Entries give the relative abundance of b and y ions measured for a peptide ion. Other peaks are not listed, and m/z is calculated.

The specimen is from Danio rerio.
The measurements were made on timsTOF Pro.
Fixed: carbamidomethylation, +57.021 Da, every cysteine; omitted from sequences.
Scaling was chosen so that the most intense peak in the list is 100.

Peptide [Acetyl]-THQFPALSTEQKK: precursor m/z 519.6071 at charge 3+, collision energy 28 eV
275.208	8	y2
278.629	10	b4++
281.124	12	b2
317.182	7	y5++
327.156	10	b5++
360.698	24	y6++
403.266	5	y3
409.183	26	b3
417.240	10	y7++
419.216	7	b7++
462.732	4	b8++
501.285	14	y9++
513.256	3	b9++
532.309	20	y4
556.251	100	b4
574.819	8	y10++
633.357	10	y5
638.848	6	y11++
653.304	10	b5
705.854	7	b12++
720.389	30	y6
724.341	23	b6
833.473	11	y7
837.425	4	b7
904.510	7	y8
924.457	7	b8
1001.563	7	y9
1413.749	1	y12

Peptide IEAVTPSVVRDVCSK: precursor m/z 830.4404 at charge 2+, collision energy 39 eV
234.145	25	y2
243.134	100	b2
314.171	38	b3
394.175	21	y3
413.239	19	b4
493.244	48	y4
514.287	8	b5
608.271	21	y5
611.340	9	b6
764.372	40	y6
797.440	47	b8
863.440	8	y7
962.509	21	y8
1049.541	12	y9
1146.594	8	y10
1247.641	23	y11
1513.768	9	b14

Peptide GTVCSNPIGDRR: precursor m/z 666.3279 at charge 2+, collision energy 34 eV
258.145	59	b3
331.220	100	y2
418.175	38	b4
446.247	46	y3
503.268	82	y4
505.208	21	b5
616.353	18	y5
619.250	54	b6
713.405	59	y6
716.303	85	b7
886.409	15	b9
914.480	54	y8
1001.436	16	b10
1074.511	30	y9
1157.537	20	b11

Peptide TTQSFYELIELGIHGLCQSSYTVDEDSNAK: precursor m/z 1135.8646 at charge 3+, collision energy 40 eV
331.161	69	b3
332.151	39	y6++
332.193	78	y3
389.664	12	y7++
418.193	40	b4
534.252	34	y5
565.262	53	b5
663.294	26	y6
722.315	66	y13++
728.325	43	b6
778.321	32	y7
802.331	65	y14++
845.428	70	b15++
857.368	78	b7
877.390	26	y8
887.383	40	y16++
901.970	47	b16++
955.913	68	y17++
970.452	51	b8
978.437	55	y9
981.985	25	b17++
1012.455	60	y18++
1040.966	78	y19++
1046.014	56	b18++
1083.536	97	b9
1089.530	57	b19++
1097.508	100	y20++
1133.046	27	b20++
1141.501	14	y10
1162.029	32	y21++
1212.578	12	b10
1214.578	25	b21++
1218.571	99	y22++
1228.533	16	y11
1275.113	12	y23++
1315.565	26	y12
1325.662	29	b11
1339.634	73	y24++
1421.166	32	y25++
1494.700	34	y26++
1538.216	27	y27++
1602.245	29	y28++
1603.654	42	y14
1630.240	31	b29++

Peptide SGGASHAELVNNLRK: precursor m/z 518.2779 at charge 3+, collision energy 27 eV
202.082	35	b3
284.627	29	b7++
303.214	12	y2
322.696	18	y5++
349.149	30	b8++
360.151	15	b5
372.230	40	y6++
405.691	22	b9++
416.298	47	y3
428.772	29	y7++
455.225	15	b10++
493.293	13	y8++
497.210	25	b6
528.812	42	y9++
530.341	34	y4
568.247	26	b7
569.268	17	b12++
597.341	25	y10++
640.857	34	y11++
644.384	100	y5
676.376	54	y12++
697.290	57	b8
703.860	17	b14++
704.886	31	y13++
733.397	62	y14++
743.452	36	y6
810.374	12	b9
856.536	16	y7
909.442	28	b10
985.579	6	y8
1056.616	35	y9

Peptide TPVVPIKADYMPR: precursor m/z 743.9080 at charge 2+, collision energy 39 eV
199.108	92	b2
272.172	100	y2
298.176	64	b3
397.245	19	b4
403.212	62	y3
566.276	28	y4
681.302	81	y5
752.340	49	y6
880.435	72	y7
921.540	70	b9
993.519	23	y8
1084.604	83	b10
1090.571	21	y9
1189.640	19	y10

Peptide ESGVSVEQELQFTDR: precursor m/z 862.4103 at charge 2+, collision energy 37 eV
274.103	55	b3
290.146	77	y2
373.172	55	b4
391.194	100	y3
460.204	77	b5
538.262	83	y4
559.272	42	b6
666.321	68	y5
688.315	99	b7
779.405	43	y6
816.373	20	b8
908.447	45	y7
945.416	51	b9
1036.506	28	y8
1058.500	28	b10
1165.548	64	y9
1186.559	13	b11
1264.617	36	y10
1351.649	91	y11

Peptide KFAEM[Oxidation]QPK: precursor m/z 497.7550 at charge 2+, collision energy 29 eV
244.166	36	y2
276.171	34	b2
347.208	23	b3
372.224	32	y3
476.250	18	b4
519.260	15	y4
623.286	16	b5
648.302	28	y5
719.339	100	y6
751.344	47	b6
848.397	28	b7
866.408	44	y7

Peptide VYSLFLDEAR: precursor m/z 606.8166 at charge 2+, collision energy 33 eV
263.139	89	b2
350.171	40	b3
375.199	81	y3
490.226	13	y4
603.310	100	y5
750.378	31	y6
863.462	13	y7
950.494	39	y8
1113.557	47	y9

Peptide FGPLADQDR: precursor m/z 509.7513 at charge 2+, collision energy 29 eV
290.146	5	y2
415.234	17	b4
418.204	57	y3
486.271	25	b5
533.231	71	y4
601.298	19	b6
604.269	100	y5
717.353	61	y6
814.405	21	y7
871.427	25	y8

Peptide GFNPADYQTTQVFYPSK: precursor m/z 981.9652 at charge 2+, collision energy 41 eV
234.145	14	y2
319.140	11	b3
331.198	100	y3
416.193	10	b4
487.230	9	b5
494.261	20	y4
602.257	10	b6
641.329	17	y5
740.398	17	y6
765.320	8	b7
868.456	11	y7
893.379	3	b8
969.504	8	y8
994.427	8	b9
1070.552	7	y9
1198.610	4	y10
1223.533	7	b11
1361.674	8	y11
1469.670	6	b13
1632.733	8	b14

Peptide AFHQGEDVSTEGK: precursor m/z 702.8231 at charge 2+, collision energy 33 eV
356.172	100	b3
434.225	65	y4
484.230	44	b4
521.257	35	y5
620.325	56	y6
670.294	76	b6
735.352	46	y7
785.321	40	b7
864.395	70	y8
921.416	57	y9
971.422	67	b9
1049.475	35	y10
1258.533	24	b12

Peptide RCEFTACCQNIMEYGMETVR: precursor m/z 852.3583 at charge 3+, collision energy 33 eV
274.187	15	y2
375.235	36	y3
383.171	25	b6++
446.182	21	b3
504.278	12	y4
543.202	40	b8++
558.247	33	y9++
593.250	45	b4
607.231	41	b9++
614.789	61	y10++
635.318	22	y5
664.252	39	b10++
692.340	31	y6
694.298	38	b5
720.794	100	b11++
765.335	48	b6
786.315	17	b12++
815.855	23	y13++
850.836	47	b13++
855.403	42	y7
895.870	10	y14++
925.365	49	b7
931.389	62	y15++
932.368	32	b14++
981.912	23	y16++
984.445	39	y8
1026.399	17	b16++
1085.396	21	b8
1090.920	33	b17++
1115.486	57	y9
1141.444	10	b18++
1213.455	22	b9
1327.498	8	b10

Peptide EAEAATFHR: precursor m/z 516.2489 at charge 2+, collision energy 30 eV
201.087	8	b2
312.178	13	y2
330.130	15	b3
401.167	11	b4
459.246	32	y3
472.204	5	b5
560.294	100	y4
573.251	4	b6
631.331	65	y5
702.368	64	y6
831.411	10	y7
857.379	3	b8
902.448	7	y8